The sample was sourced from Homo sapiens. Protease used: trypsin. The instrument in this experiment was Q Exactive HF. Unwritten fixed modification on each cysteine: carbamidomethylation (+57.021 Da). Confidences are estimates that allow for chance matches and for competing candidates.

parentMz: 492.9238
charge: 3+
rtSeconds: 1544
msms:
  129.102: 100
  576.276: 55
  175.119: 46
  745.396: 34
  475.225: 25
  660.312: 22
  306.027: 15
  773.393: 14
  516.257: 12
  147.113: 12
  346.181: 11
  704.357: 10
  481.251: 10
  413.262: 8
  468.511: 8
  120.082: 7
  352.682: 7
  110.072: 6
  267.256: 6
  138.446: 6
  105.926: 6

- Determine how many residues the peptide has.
  The peptide has 13 residues.

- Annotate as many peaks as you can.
  175.119 = y1 +R, 346.181 = y3 +GN, 475.225 = y4 +E, 576.276 = y5 +T, 704.357 = y6 +K, 352.682 = y6++, 481.251 = y9++ +SGL, 516.257 = b4, 660.312 = b6 +SG, 773.393 = b7 +L, 745.396 = a7, 120.082 = imm(F)

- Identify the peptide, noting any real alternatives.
  - RPFDSGLKTEGNR: 99%

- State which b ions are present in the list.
  b4, b6 and b7.

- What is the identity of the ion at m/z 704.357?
  m/z 704.357 is due to y6, that is, the last 6 residues (KTEGNR), charge 1+.

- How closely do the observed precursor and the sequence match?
  Theory gives m/z 492.9233; the error is then +1.0 ppm.

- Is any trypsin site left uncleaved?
  The peptide has 1, after K8.